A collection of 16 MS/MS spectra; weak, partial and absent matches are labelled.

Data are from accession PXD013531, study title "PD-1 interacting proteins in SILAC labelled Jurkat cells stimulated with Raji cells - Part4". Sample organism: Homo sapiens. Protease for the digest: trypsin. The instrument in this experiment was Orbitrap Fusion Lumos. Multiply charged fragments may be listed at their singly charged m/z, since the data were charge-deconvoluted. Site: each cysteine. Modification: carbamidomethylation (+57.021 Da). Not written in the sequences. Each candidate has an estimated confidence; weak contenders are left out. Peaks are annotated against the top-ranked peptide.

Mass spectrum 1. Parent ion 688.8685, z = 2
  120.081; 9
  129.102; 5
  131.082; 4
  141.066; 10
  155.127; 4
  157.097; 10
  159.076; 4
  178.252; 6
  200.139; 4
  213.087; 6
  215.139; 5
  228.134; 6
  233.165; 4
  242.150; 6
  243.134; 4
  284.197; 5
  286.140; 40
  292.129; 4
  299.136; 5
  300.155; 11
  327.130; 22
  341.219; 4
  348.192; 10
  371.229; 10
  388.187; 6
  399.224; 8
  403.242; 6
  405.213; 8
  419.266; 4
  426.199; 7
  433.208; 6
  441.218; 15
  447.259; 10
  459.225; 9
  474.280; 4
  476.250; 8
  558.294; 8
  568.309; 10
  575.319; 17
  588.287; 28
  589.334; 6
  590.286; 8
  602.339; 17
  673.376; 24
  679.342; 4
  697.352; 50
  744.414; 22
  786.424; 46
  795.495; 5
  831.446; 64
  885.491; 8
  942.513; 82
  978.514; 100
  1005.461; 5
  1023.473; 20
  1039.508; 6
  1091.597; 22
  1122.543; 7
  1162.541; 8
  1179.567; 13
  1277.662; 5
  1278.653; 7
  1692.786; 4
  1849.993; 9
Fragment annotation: 155.127: y1 +K(+8); 403.242: y3 +FT; 474.280: y4 +A; 602.339: y6 +GA; 673.376: y7 +A; 744.414: y8 +A; 831.446: y9 +S; 978.514: y10 +F; 1091.597: y11 +I; 1277.662: y13 +GE; 157.097: b2 +VG; 286.140: b3 +E; 399.224: b4 +I; 129.102: a2; 371.229: a4; 300.155: int. GEI; 348.192: int. IFS; 120.081: imm(F)
Proposed peptide: VGEIFSAAGAAFTK(+8) - 99%
Mods: a heavy SILAC label on K14; Calculated monoisotopic mass: 1375.7227 Da; Matched intensity: 41%; Taxon: Homo sapiens; Order not shown by the fragments: G9-A10, F12-T13

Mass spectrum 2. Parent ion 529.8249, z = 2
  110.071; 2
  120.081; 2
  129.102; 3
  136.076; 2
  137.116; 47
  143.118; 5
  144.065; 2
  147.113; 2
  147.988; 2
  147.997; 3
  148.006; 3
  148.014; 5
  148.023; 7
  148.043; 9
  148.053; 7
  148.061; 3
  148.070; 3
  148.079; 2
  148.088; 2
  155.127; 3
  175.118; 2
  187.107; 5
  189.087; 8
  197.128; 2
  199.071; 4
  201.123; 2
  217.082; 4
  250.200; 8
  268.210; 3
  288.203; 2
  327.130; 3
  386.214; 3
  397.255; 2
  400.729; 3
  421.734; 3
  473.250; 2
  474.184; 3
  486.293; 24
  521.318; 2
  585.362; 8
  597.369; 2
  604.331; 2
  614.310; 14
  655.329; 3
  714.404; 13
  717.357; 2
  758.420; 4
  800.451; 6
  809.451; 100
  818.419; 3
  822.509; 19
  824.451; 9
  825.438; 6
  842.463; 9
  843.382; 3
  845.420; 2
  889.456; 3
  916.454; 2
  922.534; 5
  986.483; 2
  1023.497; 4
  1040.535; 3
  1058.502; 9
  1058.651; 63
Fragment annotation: 155.127: y1 +K(+8); 397.255: y3 +LE; 597.369: y5 +TV; 809.451: y7 +PD; 922.534: y8 +I; 250.200: b2 +K(+8)I; 137.116: y1-H2O; 655.329: int. PDTVLE
Proposed peptide: K(+8)IPDTVLEK(+8) - 95%
Mods: a heavy SILAC label on K1 and a heavy SILAC label on K9; Calculated monoisotopic mass: 1057.6354 Da; Matched intensity: 34%; Taxon: Homo sapiens; Order not shown by the fragments: P3-D4, T5-V6, L7-E8

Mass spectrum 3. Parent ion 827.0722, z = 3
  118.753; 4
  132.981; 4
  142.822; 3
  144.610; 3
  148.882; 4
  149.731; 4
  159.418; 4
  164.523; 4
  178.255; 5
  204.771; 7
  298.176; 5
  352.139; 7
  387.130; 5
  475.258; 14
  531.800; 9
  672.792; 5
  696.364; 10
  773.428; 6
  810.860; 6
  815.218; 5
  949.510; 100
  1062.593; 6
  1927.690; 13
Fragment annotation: 696.364: y6; 949.510: y9 +PGV; 475.258: y9++; 1062.593: y10 +L; 531.800: y10++
Proposed peptide: ETIEDVEEMLNNLPGVTSVHSR(+10) - 60%

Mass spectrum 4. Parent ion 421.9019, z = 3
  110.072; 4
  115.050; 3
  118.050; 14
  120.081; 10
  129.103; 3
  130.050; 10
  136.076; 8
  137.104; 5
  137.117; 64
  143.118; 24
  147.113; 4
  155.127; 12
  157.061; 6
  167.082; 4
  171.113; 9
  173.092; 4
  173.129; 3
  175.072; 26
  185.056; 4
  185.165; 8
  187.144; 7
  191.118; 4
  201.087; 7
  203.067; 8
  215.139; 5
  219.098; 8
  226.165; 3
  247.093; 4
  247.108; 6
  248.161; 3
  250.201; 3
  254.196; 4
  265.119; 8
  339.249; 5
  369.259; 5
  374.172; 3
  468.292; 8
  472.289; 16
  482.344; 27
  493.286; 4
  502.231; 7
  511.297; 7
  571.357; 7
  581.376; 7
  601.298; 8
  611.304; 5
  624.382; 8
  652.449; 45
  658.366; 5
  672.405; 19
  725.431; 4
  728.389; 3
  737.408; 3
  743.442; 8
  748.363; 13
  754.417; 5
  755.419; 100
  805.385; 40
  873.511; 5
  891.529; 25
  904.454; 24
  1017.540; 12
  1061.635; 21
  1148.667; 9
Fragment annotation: 155.127: y1 +K(+8); 254.196: y2 +V; 511.297: y4 +EQ; 658.366: y5 +F; 755.419: y6 +P; 891.529: y7 +K(+8); 1061.635: y9 +GL; 1148.667: y10 +S; 203.067: b2 +DS; 137.117: y1-H2O; 493.286: y4-H2O; 737.408: y6-H2O; 873.511: y7-H2O; 185.056: b2-H2O; 175.072: a2; 374.172: int. PFE; 502.231: int. PFEQ; 601.298: int. PFEQV; 120.081: imm(F)
Proposed peptide: DSGLK(+8)PFEQVK(+8) - 99%
Mods: a heavy SILAC label on K5 and a heavy SILAC label on K11; Calculated monoisotopic mass: 1262.6842 Da; Matched intensity: 43%; Taxon: Homo sapiens; Order not shown by the fragments: G3-L4, E8-Q9

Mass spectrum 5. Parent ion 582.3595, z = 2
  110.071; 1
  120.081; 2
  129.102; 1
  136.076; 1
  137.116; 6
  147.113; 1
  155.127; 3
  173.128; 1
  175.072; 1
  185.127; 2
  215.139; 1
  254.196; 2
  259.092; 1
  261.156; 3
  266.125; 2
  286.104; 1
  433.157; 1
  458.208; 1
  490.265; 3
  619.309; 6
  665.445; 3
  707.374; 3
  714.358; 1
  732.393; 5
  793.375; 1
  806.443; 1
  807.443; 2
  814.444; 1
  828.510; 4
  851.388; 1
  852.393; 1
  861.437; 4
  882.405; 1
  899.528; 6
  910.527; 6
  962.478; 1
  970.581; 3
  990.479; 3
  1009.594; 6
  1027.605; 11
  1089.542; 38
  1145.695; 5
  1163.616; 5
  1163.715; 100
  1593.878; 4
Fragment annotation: 155.127: y1 +K(+8); 254.196: y2 +V; 665.445: y7; 828.510: y8 +Y; 970.581: y10 +AA; 1027.605: y11 +G; 910.527: b10; 1009.594: b11 +V; 137.116: y1-H2O; 1163.715: p; 136.076: imm(Y)
Proposed peptide: K(+8)GAAYGLAGLVK(+8) - 99%
Mods: a heavy SILAC label on K1 and a heavy SILAC label on K12; Calculated monoisotopic mass: 1162.7045 Da; Matched intensity: 56%; Taxon: Homo sapiens; Order not shown by the fragments: G6-L10

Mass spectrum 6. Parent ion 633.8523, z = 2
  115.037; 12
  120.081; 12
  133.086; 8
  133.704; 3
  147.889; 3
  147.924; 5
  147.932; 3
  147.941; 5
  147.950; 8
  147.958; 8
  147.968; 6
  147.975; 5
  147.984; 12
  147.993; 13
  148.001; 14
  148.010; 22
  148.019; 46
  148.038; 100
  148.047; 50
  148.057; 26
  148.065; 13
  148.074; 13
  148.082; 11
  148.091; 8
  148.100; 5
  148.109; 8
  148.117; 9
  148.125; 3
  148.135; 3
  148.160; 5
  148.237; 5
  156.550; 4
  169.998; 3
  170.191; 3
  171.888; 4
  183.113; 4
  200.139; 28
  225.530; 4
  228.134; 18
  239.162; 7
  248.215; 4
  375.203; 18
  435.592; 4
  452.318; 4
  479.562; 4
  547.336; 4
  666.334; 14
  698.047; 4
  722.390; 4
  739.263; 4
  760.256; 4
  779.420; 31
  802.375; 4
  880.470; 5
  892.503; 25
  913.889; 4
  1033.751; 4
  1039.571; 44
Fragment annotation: 666.334: y5; 779.420: y6 +L; 892.503: y7 +I; 1039.571: y8 +F; 228.134: b2 +NL; 375.203: b3 +F; 200.139: a2; 120.081: imm(F)
Proposed peptide: NLFILAYNYK(+8) - 60%

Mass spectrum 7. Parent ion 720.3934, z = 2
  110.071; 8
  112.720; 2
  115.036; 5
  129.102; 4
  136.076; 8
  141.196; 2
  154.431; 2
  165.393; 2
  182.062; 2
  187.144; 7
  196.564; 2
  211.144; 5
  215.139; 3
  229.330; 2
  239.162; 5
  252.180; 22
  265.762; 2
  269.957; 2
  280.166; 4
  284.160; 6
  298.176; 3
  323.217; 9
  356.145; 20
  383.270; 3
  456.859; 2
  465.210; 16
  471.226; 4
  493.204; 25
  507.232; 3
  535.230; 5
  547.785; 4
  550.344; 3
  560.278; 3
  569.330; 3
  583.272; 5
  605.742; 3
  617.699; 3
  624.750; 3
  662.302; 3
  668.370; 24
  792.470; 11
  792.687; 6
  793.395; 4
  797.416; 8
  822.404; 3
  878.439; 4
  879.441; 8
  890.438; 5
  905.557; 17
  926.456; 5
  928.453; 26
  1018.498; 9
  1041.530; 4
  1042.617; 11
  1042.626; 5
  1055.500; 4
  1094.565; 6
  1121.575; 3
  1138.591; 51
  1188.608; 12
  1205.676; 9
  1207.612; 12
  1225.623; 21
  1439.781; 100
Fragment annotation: 252.180: y2 +PK(+8); 323.217: y3 +A; 550.344: y5 +QV; 792.470: y7 +LE; 905.557: y8 +L; 1042.617: y9 +H; 1205.676: y10 +Y; 535.230: b4; 890.438: b7 +LLE; 1018.498: b8 +Q; 1188.608: b10 +VA; 507.232: a4; 1439.781: p; 110.071: imm(H); 136.076: imm(Y)
Proposed peptide: AYYHLLEQVAPK(+8) - 99%
Mods: a heavy SILAC label on K12; Calculated monoisotopic mass: 1438.7700 Da; Matched intensity: 40%; Taxon: Homo sapiens; Order not shown by the fragments: A1-Y2, L6-E7, P11-K12

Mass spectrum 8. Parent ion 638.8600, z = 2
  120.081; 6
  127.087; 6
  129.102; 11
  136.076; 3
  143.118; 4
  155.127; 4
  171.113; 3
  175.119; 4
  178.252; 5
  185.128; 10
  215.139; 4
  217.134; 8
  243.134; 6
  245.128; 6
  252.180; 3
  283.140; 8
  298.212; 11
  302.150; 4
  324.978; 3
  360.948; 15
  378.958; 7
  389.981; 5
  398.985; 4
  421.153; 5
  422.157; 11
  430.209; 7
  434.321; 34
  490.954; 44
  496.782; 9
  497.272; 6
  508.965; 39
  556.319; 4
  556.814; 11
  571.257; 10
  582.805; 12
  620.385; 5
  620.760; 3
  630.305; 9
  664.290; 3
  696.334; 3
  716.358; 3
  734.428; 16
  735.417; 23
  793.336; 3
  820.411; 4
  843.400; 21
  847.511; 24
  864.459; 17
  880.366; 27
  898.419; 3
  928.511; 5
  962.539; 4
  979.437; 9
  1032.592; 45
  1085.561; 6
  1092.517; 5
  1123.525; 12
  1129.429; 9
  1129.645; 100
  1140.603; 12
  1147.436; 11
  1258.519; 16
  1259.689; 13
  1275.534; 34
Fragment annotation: 155.127: y1 +K(+8); 434.321: y3 +LR(+10); 620.385: y5 +AD; 734.428: y6 +N; 847.511: y7 +L; 1032.592: y9 +GQ; 1129.645: y10 +P; 245.128: b2 +FP; 302.150: b3 +G; 430.209: b4 +Q; 843.400: b8; 556.319: y10-H2O++; 556.814: y10-NH3++; 217.134: a2; 283.140: int. PGQ; 120.081: imm(F)
Proposed peptide: FPGQLNADLR(+10)K(+8) - 99%
Mods: a heavy SILAC label on R10 and a heavy SILAC label on K11; Calculated monoisotopic mass: 1275.7054 Da; Matched intensity: 39%; Order not shown by the fragments: A7-D8, L9-R10

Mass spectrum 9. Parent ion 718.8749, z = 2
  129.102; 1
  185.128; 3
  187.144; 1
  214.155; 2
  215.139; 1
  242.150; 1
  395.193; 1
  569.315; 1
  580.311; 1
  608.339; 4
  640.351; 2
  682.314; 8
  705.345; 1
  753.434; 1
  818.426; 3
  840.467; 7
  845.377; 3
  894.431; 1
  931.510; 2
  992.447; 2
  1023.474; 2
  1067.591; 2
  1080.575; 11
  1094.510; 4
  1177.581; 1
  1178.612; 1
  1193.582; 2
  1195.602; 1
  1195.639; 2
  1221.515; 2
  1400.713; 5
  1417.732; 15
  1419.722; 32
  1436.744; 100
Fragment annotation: 185.128: y1 +R(+10); 608.339: y4 +EQR(+10); 1080.575: y8; 1195.602: y9 +D; 242.150: b2 +QL; 1177.581: y9-H2O; 214.155: a2; 1436.744: p
Proposed peptide: QLDMILDEQR(+10)R(+10) - 55%

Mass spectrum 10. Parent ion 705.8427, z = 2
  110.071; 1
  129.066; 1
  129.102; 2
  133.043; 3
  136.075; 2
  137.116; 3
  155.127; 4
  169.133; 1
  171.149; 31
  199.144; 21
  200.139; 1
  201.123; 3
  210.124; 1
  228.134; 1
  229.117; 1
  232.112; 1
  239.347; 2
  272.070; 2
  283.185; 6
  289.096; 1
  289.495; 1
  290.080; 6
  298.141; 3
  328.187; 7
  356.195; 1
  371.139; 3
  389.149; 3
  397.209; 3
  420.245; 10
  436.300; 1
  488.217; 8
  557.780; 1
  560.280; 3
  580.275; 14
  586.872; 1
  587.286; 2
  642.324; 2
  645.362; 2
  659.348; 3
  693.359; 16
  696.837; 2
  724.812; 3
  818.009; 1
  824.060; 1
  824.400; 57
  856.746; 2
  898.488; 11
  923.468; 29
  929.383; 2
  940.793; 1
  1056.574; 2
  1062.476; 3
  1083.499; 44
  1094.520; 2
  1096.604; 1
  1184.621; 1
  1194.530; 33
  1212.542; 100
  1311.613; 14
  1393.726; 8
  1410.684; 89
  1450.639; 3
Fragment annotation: 155.127: y1 +K(+8); 283.185: y3 +GA; 420.245: y4 +H; 580.275: y5 +C; 693.359: y6 +L; 824.400: y7 +M; 923.468: y8 +V; 1083.499: y9 +C; 1212.542: y10 +E; 1311.613: y11 +V; 199.144: b2 +VV; 328.187: b3 +E; 488.217: b4 +C; 587.286: b5 +V; 137.116: y1-H2O; 1194.530: y10-H2O; 171.149: a2; 696.837: p-H2O++; 1410.684: p; 129.066: int. GA; 201.123: int. VE-CO; 229.117: int. VE; 272.070: int. EC-H2O; 290.080: int. EC; 371.139: int. VEC-H2O; 389.149: int. VEC; 110.071: imm(H); 133.043: imm(C(cam))
Proposed peptide: VVECVMLCHGAK(+8) - 99%
Mods: a heavy SILAC label on K12; Calculated monoisotopic mass: 1409.6709 Da; Matched intensity: 87%; Taxon: Homo sapiens; Order not shown by the fragments: G10-A11

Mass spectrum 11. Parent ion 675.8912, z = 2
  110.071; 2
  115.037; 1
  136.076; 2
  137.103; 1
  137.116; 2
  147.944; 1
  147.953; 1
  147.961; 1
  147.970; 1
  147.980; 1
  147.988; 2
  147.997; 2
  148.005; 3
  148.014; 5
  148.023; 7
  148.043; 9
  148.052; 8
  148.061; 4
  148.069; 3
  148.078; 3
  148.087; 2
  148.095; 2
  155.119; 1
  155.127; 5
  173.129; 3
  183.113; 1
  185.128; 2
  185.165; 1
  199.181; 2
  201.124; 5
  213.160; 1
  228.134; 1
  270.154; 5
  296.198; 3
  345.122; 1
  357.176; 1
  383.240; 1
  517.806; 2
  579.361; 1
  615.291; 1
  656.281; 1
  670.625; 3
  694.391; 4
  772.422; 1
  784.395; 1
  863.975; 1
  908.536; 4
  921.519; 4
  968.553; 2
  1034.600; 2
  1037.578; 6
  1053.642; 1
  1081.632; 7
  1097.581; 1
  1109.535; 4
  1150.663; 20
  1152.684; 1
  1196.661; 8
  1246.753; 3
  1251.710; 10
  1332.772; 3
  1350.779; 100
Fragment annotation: 155.127: y1 +K(+8); 270.154: y2 +D; 383.240: y3 +I; 579.361: y5 +PV; 908.536: y7 +YR(+10); 1037.578: y8 +E; 1150.663: y9 +L; 1251.710: y10 +T; 201.124: b2 +VT; 772.422: b6; 968.553: b8 +PV; 1081.632: b9 +I; 1196.661: b10 +D; 137.116: y1-H2O; 183.113: b2-H2O; 296.198: b3-H2O; 173.129: a2; 1053.642: a9; 1350.779: p; 136.076: imm(Y)
Proposed peptide: VTLEYR(+10)PVIDK(+8) - 99%
Mods: a heavy SILAC label on R6 and a heavy SILAC label on K11; Calculated monoisotopic mass: 1349.7674 Da; Matched intensity: 64%; Taxon: Homo sapiens; Order not shown by the fragments: Y5-R6, P7-V8

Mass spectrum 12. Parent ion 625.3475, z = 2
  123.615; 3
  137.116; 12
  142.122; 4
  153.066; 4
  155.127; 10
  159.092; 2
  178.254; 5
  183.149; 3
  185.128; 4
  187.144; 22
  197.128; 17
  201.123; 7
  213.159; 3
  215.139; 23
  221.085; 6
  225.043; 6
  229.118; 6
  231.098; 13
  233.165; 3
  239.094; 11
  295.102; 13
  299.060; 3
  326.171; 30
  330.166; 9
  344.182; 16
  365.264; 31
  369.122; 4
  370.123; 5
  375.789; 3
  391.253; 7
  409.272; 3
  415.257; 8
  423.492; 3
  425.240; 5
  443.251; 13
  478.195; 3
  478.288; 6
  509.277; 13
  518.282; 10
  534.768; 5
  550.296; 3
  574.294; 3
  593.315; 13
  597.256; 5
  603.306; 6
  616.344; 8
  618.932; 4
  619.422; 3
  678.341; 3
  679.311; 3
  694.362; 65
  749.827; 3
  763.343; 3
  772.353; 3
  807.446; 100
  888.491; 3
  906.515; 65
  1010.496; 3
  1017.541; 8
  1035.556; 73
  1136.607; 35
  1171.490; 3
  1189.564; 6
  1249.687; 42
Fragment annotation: 155.127: y1 +K(+8); 391.253: y3 +HV; 478.288: y4 +S; 593.315: y5 +D; 694.362: y6 +T; 807.446: y7 +L; 906.515: y8 +V; 1035.556: y9 +E; 518.282: y9++; 1136.607: y10 +T; 215.139: b2 +LT; 344.182: b3 +E; 443.251: b4 +V; 137.116: y1-H2O; 1017.541: y9-H2O; 509.277: y9-H2O++; 197.128: b2-H2O; 326.171: b3-H2O; 425.240: b4-H2O; 187.144: a2; 415.257: a4; 616.344: p-H2O++; 1249.687: p; 201.123: int. EV-CO; 213.159: int. VL; 229.118: int. EV; 231.098: int. TE; 330.166: int. TEV
Proposed peptide: LTEVLTDSHVK(+8) - 99%
Mods: a heavy SILAC label on K11; Calculated monoisotopic mass: 1248.6805 Da; Matched intensity: 78%; Taxon: Homo sapiens; Order not shown by the fragments: H9-V10

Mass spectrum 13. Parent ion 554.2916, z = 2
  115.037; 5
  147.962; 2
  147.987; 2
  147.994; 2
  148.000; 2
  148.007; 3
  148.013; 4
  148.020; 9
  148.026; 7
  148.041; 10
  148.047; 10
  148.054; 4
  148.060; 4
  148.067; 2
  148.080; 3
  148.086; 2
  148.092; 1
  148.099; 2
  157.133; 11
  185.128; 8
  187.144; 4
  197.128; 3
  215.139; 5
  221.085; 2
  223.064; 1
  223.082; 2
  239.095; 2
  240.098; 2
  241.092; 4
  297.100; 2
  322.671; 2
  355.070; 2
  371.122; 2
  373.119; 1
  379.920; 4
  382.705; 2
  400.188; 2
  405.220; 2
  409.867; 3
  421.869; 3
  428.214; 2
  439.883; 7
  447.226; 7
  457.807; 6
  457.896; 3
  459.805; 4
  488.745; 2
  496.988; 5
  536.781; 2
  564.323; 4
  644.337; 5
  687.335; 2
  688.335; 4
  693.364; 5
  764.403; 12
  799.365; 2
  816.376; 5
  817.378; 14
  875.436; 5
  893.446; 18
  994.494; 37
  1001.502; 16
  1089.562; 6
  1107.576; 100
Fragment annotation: 185.128: y1 +R(+10); 428.214: y3 +NE; 564.323: y4 +K(+8); 693.364: y5 +E; 764.403: y6 +A; 382.705: y6++; 893.446: y7 +E; 447.226: y7++; 994.494: y8 +T; 215.139: b2 +IT; 875.436: y7-H2O; 488.745: y8-H2O++; 197.128: b2-H2O; 187.144: a2; 1107.576: p
Proposed peptide: ITEAEK(+8)NER(+10) - 99%
Mods: a heavy SILAC label on K6 and a heavy SILAC label on R9; Calculated monoisotopic mass: 1106.5687 Da; Matched intensity: 52%; Taxon: Homo sapiens; Order not shown by the fragments: N7-E8

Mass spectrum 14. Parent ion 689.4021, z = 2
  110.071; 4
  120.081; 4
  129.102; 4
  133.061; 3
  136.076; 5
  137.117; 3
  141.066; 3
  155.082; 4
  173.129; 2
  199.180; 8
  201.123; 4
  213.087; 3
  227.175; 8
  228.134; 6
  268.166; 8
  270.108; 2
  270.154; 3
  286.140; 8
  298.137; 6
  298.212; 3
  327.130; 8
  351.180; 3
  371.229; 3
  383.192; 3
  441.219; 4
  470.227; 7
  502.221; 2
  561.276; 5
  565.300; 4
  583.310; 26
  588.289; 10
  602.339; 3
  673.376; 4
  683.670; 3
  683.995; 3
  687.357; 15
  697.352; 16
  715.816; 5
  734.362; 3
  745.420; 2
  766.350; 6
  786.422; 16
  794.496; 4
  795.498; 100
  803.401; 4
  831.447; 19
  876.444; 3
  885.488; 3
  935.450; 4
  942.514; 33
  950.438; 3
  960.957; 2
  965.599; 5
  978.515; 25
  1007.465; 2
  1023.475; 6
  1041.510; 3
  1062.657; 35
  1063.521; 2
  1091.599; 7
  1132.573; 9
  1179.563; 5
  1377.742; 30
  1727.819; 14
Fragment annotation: 795.498: y7; 965.599: y9 +GI; 1062.657: y10 +P; 201.123: b2 +LS; 470.227: b5 +DPG; 583.310: b6 +I; 298.137: b3-H2O; 565.300: b6-H2O; 173.129: a2; 268.166: int. PGI; 270.108: int. DPG; 383.192: int. DPGI
Proposed peptide: LSDPGIPITVLSR(+10) - 75%

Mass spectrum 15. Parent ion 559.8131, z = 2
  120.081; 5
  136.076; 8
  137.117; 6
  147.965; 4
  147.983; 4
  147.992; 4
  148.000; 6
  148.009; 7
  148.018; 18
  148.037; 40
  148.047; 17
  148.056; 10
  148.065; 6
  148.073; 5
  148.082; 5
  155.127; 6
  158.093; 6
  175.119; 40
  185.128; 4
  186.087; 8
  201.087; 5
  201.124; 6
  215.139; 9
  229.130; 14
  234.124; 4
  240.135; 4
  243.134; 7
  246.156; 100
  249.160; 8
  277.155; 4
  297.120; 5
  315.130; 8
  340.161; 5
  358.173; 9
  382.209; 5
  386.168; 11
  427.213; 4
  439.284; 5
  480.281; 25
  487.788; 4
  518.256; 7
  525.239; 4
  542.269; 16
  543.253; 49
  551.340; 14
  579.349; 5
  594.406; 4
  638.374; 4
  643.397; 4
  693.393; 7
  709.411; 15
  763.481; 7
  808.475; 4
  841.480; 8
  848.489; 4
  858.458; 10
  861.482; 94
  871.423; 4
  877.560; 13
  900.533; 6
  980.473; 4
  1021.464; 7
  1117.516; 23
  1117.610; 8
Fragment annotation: 185.128: y1 +R(+10); 480.281: y4 +PTP; 579.349: y5 +V; 693.393: y6 +N; 861.482: y8 +PA; 487.788: y9++ +L; 240.135: b3-H2O
Proposed peptide: GSLPANVPTPR(+10) - 99%
Mods: a heavy SILAC label on R11; Calculated monoisotopic mass: 1117.6119 Da; Matched intensity: 19%; Taxon: Homo sapiens; Order not shown by the fragments: G1-S2, P4-A5, P8-P10

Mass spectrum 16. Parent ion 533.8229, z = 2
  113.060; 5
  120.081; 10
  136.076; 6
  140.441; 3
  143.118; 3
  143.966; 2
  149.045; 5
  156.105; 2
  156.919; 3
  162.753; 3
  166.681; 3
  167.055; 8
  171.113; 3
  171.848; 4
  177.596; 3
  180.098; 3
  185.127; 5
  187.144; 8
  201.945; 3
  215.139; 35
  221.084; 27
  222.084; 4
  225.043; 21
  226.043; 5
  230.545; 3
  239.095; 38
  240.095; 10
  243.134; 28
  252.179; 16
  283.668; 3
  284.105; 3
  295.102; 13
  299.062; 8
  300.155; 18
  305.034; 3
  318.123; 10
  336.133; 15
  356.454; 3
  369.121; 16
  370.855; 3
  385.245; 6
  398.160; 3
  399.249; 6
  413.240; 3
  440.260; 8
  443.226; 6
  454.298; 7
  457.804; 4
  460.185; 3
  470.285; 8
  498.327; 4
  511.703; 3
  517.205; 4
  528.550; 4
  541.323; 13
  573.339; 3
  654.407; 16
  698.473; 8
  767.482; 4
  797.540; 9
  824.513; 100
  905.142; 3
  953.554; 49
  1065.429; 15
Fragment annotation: 252.179: y2 +PK(+8); 399.249: y3 +F; 470.285: y4 +A; 541.323: y5 +A; 654.407: y6 +L; 824.513: y8 +GL; 953.554: y9 +E; 243.134: b2 +IE; 300.155: b3 +G; 413.240: b4 +L; 215.139: a2; 385.245: a4; 143.118: int. GL-CO; 171.113: int. GL; 185.127: int. LA; 120.081: imm(F)
Proposed peptide: IEGLLAAFPK(+8) - 99%
Mods: a heavy SILAC label on K10; Calculated monoisotopic mass: 1065.6314 Da; Matched intensity: 49%; Taxon: Homo sapiens; Order not shown by the fragments: P9-K10